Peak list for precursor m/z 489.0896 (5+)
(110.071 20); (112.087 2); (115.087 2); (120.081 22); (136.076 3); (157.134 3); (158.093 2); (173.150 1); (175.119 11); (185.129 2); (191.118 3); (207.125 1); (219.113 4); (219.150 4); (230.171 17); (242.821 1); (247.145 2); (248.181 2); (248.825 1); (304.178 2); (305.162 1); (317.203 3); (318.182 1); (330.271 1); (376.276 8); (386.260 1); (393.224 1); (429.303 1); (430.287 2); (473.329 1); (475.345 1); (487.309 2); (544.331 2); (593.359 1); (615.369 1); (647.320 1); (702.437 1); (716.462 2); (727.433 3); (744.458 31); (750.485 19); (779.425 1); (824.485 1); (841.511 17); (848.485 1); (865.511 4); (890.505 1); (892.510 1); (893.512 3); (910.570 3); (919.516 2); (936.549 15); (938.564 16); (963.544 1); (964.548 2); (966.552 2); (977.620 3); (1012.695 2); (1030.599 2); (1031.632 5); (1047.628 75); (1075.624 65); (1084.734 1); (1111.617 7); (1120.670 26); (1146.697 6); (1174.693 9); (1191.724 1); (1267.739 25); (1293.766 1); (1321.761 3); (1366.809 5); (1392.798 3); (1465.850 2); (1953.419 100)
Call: (tmt)-SLGTRPPHVFAIADK(tmt)AFR
ID confidence: confident
Lower-ranked matches: none close
Modifications: a TMT 6/10/11-plex tag on the N-terminus and a TMT 6/10/11-plex tag on K15
Calculated mass: 2440.4109 Da
Share of listed intensity explained: 73%
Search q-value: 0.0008
Protein match: Unconventional myosin-VI (MYO6, Q9UM54)
Residues: 119-136
Organism: Homo sapiens
Observed mass: 2440.412 Da
Order taken from the database: T4-R5, A16-F17
Ion assignments:
1047.63: a8
1075.62: b8
744.46: b5
1120.67: y8
1267.74: y9
120.08: imm F
110.07: imm H
750.49: y4
841.51: b6
230.17: intact tag
938.56: b7
936.55: y6
175.12: y1
1174.69: b9
1146.70: a9
1366.81: y10
865.51: y5
219.15: int. VF-CO
219.11: int. FA
727.43: b5-NH3
317.20: b1
910.57: a7
157.13: int. AI-CO
1321.76: b10
1392.80: b11
191.12: int. FA-CO
247.15: int. VF
487.31: b3
716.46: a5
544.33: int. ADK(tmt)
158.09: y1-NH3
304.18: y2-H2O
430.29: b2
919.52: y6-NH3
112.09: imm R-NH3
185.13: int. AI
848.49: y5-NH3
824.49: b6-NH3
615.37: int. ADK(tmt)A
305.16: y2-NH3
393.22: y3
429.30: int. K(tmt)A
1293.77: a10
318.18: int. VFA

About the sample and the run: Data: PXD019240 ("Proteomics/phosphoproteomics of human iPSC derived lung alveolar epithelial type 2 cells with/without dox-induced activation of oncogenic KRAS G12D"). Organism of origin: Homo sapiens. The sample: strain: iPSC line with NKX2-1 GFP and SFTPC tdTomato reporters; material: iPSC-derived alveolar epithelial type 2 cells; genotype: doxycycline-inducible KRAS G12D in AAVS1; extract: whole proteome; tmt mix: doxycycline vs vehicle. Peptides were produced with trypsin as the protease. The measurements were made on Q Exactive HF-X. Processing: isotope clusters collapsed and converted to charge 1; other peaks left as measured.